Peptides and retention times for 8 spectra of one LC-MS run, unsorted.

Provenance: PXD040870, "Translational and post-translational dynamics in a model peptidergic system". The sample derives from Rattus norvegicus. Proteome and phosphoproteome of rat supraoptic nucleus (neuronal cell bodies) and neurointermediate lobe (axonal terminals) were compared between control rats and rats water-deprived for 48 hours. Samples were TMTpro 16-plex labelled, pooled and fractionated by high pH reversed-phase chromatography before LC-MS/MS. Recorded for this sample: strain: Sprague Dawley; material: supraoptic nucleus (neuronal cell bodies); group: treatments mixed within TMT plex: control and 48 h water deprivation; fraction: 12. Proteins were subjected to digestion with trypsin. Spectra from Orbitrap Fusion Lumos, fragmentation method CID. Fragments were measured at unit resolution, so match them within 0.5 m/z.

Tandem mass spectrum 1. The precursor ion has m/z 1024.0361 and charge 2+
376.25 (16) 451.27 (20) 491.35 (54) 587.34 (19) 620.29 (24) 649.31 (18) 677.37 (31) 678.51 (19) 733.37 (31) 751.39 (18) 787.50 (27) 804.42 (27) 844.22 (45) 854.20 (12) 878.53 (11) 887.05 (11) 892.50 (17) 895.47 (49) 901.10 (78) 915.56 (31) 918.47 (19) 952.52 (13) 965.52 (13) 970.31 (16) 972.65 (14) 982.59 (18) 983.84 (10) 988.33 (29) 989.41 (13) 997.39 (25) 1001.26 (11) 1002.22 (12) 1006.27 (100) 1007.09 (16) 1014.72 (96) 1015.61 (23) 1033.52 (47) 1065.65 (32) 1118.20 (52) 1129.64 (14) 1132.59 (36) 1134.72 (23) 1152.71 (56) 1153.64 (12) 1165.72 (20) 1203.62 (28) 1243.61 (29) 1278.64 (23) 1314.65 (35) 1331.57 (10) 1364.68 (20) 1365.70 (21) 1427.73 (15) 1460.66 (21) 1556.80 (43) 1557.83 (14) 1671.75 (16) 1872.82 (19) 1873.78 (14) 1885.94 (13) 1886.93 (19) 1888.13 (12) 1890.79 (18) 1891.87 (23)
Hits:
1. (+304.21)-ADELANDVAGAEALLDR (firm)
Peak assignments:
* 376.25 = b_1
* 491.35 = b_2
* 587.34 = y_5
* 620.29 = b_3
* 733.37 = b_4
* 787.50 = y_7
* 804.42 = b_5
* 915.56 = y_9
* 918.47 = b_6
* 1033.52 = b_7
* 1129.64 = y_11
* 1132.59 = b_8
* 1203.62 = b_9
* 1243.61 = y_12
* 1314.65 = y_13
* 1331.57 = b_11
* 1427.73 = y_14
* 1460.66 = b_12
* 1556.80 = y_15
* 1557.83 = y_15 M+1
* 1671.75 = y_16
* 1872.82 = b_16
* 1873.78 = b_16 M+1
RT: 121.7 min

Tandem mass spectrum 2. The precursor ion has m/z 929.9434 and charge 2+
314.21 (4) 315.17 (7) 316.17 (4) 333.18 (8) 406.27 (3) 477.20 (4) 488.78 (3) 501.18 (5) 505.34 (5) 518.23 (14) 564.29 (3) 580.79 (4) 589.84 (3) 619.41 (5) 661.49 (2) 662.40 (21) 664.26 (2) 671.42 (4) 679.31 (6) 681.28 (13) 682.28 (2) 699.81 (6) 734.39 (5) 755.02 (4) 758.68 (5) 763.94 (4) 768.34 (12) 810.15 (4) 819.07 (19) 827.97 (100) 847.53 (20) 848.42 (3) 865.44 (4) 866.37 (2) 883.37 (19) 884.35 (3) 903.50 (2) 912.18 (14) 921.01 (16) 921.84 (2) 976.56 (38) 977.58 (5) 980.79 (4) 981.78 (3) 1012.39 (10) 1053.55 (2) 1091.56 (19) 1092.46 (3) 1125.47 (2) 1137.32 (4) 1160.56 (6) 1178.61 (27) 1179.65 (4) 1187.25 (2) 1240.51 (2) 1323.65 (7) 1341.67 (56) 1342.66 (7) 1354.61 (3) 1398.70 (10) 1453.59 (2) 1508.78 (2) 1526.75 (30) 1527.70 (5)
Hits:
1. (+304.21)-TVNDLEDSYGQQW (firm)
Peak assignments:
* 315.17 = y_2-H2O
* 333.18 = y_2
* 406.27 = b_1
* 501.18 = y_4-NH3
* 505.34 = b_2
* 518.23 = y_4
* 619.41 = b_3
* 664.26 = y_5-NH3
* 681.28 = y_5
* 682.28 = y_5 M+1
* 734.39 = b_4
* 768.34 = y_6
* 847.53 = b_5
* 848.42 = b_5 M+1
* 865.44 = y_7-H2O
* 883.37 = y_7
* 884.35 = y_7 M+1
* 921.01 = precursor-H2O++
* 976.56 = b_6
* 977.58 = b_6 M+1
* 1012.39 = y_8
* 1091.56 = b_7
* 1092.46 = b_7 M+1
* 1125.47 = y_9
* 1160.56 = b_8-H2O
* 1178.61 = b_8
* 1179.65 = b_8 M+1
* 1240.51 = y_10
* 1323.65 = b_9-H2O
* 1341.67 = b_9
* 1342.66 = b_9 M+1
* 1354.61 = y_11
* 1398.70 = b_10
* 1453.59 = y_12
* 1508.78 = b_11-H2O
* 1526.75 = b_11
* 1527.70 = b_11 M+1
RT: 106.1 min

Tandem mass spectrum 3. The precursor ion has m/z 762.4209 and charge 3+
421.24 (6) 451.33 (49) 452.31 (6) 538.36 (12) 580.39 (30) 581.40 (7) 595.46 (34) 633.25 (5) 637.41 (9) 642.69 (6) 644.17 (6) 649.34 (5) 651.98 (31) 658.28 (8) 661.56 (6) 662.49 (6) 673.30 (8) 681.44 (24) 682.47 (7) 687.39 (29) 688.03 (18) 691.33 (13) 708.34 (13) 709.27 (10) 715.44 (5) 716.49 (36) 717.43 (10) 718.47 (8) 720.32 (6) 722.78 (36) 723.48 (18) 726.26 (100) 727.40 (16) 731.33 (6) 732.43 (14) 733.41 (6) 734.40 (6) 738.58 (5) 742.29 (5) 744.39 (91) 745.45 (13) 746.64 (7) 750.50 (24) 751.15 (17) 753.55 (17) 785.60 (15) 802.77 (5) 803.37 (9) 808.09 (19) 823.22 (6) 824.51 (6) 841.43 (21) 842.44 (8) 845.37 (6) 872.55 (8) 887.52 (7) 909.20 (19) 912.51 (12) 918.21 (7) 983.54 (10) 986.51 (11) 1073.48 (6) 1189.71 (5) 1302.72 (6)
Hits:
1. (+304.21)-GQLLPDNFIAAC(+57.02)TEK(+304.21) (firm)
Peak assignments:
* 421.24 = y_4++
* 451.33 = y_1
* 452.31 = y_1 M+1
* 580.39 = y_2
* 581.40 = y_2 M+1
* 595.46 = b_8++
* 651.98 = b_9++
* 681.44 = y_3
* 682.47 = y_3 M+1
* 687.39 = b_10++
* 716.49 = b_4
* 717.43 = b_4 M+1
* 722.78 = b_11++
* 785.60 = y_11++
* 803.37 = b_12++
* 824.51 = y_4-NH3
* 841.43 = y_4
* 842.44 = y_4 M+1
* 909.20 = b_14-H2O++
* 912.51 = y_5
* 918.21 = b_14++
* 983.54 = y_6
* 1189.71 = b_8
* 1302.72 = b_9
RT: 106.0 min

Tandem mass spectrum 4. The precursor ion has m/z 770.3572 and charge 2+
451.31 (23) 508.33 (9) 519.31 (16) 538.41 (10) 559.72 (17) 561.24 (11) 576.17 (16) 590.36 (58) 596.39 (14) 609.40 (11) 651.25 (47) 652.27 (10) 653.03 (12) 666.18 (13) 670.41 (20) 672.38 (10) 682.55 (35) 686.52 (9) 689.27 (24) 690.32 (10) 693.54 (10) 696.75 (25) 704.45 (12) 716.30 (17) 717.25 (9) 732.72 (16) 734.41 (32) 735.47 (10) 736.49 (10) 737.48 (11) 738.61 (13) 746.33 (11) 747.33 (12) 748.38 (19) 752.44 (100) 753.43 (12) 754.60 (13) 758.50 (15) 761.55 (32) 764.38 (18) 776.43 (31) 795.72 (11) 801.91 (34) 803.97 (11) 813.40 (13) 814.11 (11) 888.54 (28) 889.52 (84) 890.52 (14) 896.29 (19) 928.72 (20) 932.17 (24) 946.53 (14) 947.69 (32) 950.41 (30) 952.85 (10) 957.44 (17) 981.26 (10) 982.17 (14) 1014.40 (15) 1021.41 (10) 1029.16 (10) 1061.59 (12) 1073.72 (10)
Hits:
1. (+304.21)-DVAWLGDC(+57.02)DQG (firm)
Peak assignments:
* 519.31 = b_2
* 576.17 = y_5-H2O
* 590.36 = b_3
* 651.25 = y_6
* 652.27 = y_6 M+1
* 746.33 = y_7-H2O
* 747.33 = y_7-NH3
* 758.50 = b_4-H2O
* 761.55 = precursor-H2O++
* 764.38 = y_7
* 776.43 = b_4
* 889.52 = b_5
* 890.52 = b_5 M+1
* 946.53 = b_6
* 950.41 = y_8
* 1021.41 = y_9
* 1061.59 = b_7
RT: 101.5 min

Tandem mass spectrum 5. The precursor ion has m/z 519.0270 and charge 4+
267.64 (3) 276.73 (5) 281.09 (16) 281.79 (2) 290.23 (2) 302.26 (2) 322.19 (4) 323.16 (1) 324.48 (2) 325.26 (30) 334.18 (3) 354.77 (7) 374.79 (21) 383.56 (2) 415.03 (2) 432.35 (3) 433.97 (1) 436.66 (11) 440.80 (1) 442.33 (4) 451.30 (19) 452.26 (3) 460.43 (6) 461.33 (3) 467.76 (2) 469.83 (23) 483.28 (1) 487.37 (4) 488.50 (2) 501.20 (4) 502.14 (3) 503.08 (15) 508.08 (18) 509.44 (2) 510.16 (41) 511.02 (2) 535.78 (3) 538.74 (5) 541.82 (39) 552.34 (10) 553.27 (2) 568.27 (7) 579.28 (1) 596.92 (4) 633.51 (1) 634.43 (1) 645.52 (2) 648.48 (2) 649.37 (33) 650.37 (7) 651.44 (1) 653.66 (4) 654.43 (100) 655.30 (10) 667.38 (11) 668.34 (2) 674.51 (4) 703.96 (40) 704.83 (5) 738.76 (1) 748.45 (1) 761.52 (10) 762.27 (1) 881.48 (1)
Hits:
1. (+304.21)-HHEGGVDVGDVDTK(+304.21) (firm)
Peak assignments:
* 436.66 = b_10+++
* 442.33 = b_1
* 451.30 = y_1
* 452.26 = y_1 M+1
* 469.83 = y_6++ or b_11+++
* 508.08 = b_12+++
* 541.82 = b_13+++
* 552.34 = y_2
* 553.27 = y_2 M+1
* 596.92 = b_9++
* 649.37 = y_3-H2O
* 654.43 = b_10++
* 667.38 = y_3
* 668.34 = y_3 M+1
* 703.96 = b_11++
* 761.52 = b_12++
RT: 46.4 min

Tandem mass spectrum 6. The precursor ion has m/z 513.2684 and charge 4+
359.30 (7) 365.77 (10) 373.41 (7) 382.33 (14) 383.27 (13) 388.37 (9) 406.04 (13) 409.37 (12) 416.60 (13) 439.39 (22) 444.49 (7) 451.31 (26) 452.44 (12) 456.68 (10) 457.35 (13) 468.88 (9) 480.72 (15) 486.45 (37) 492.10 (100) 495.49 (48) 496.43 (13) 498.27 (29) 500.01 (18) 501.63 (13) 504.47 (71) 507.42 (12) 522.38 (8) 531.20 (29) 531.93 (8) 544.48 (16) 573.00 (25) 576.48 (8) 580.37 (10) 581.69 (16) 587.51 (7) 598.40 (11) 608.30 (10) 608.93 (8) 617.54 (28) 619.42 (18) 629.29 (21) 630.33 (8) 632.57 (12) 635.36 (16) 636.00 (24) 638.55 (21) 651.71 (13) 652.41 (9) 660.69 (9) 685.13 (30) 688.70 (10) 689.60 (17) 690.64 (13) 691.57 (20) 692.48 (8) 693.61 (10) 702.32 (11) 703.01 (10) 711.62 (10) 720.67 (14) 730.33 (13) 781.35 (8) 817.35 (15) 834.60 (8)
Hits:
1. HGSK(+304.21)YLATASTMDHAR (firm)
Peak assignments:
* 486.45 = y_9-H2O++
* 495.49 = y_9++
* 498.27 = y_4
* 587.51 = y_11++
* 617.54 = b_9++
* 629.29 = y_5
* 630.33 = y_5 M+1
* 711.62 = b_11++
* 730.33 = y_6
* 817.35 = y_7
* 834.60 = b_13++
RT: 35.3 min

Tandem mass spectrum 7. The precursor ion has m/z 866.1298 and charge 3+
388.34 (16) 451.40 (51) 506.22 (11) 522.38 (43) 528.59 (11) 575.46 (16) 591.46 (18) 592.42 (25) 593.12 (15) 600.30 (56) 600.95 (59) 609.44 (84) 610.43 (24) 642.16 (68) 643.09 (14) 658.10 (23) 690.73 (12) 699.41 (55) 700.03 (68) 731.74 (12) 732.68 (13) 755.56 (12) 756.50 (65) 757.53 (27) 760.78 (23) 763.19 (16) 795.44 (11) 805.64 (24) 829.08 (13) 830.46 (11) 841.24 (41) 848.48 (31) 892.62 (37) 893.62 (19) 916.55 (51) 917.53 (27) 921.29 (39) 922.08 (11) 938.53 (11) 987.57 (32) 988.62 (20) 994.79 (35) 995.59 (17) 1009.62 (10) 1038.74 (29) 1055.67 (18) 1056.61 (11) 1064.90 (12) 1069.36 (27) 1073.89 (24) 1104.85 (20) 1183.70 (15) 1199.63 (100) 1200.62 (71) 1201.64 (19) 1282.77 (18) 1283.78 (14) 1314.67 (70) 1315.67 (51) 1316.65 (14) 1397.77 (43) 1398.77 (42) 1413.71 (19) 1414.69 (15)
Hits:
1. FGIAAK(+304.21)YQVDPDAC(+57.02)FSAK(+304.21) (firm)
Peak assignments:
* 451.40 = y_1
* 522.38 = y_2
* 528.59 = b_7++
* 591.46 = y_3-H2O
* 592.42 = y_3-NH3 or b_8++
* 600.30 = y_8++
* 609.44 = y_3
* 610.43 = y_3 M+1
* 642.16 = b_9++
* 658.10 = y_9++
* 699.41 = b_10++
* 756.50 = y_4
* 757.53 = y_4 M+1
* 760.78 = y_15+++
* 805.64 = b_12++
* 841.24 = b_13++
* 892.62 = b_6
* 893.62 = b_6 M+1
* 916.55 = y_5
* 917.53 = y_5 M+1
* 921.29 = b_14++
* 987.57 = y_6
* 988.62 = y_6 M+1
* 994.79 = b_15++
* 1055.67 = b_7
* 1056.61 = b_7 M+1
* 1069.36 = y_13++
* 1073.89 = b_17++
* 1104.85 = y_14++
* 1183.70 = b_8
* 1199.63 = y_8
* 1200.62 = y_8 M+1
* 1282.77 = b_9
* 1283.78 = b_9 M+1
* 1314.67 = y_9
* 1315.67 = y_9 M+1
* 1397.77 = b_10
* 1398.77 = b_10 M+1
* 1413.71 = y_10
* 1414.69 = y_10 M+1
RT: 93.7 min

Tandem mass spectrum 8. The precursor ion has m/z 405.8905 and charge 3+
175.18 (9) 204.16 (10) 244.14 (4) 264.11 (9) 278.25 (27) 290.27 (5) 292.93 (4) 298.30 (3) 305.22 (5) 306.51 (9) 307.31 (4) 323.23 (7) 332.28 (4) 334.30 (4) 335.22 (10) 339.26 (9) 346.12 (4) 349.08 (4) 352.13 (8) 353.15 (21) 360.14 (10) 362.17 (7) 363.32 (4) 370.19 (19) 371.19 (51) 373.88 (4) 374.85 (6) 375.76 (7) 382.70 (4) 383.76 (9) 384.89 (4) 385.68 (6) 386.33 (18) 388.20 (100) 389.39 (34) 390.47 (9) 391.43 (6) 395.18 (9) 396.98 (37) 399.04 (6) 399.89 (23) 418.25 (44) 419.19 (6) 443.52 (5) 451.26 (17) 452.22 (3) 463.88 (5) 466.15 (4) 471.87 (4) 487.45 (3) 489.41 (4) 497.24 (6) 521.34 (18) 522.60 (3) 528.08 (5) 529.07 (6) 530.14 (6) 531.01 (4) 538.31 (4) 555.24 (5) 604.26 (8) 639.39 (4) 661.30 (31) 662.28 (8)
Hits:
1. (+304.21)-IHGWQDR (good)
Peak assignments:
* 175.18 = y_1
* 278.25 = b_2++
* 418.25 = y_3 or b_1
* 521.34 = b_6++
* 604.26 = y_4
* 661.30 = y_5
* 662.28 = y_5 M+1
RT: 43.4 min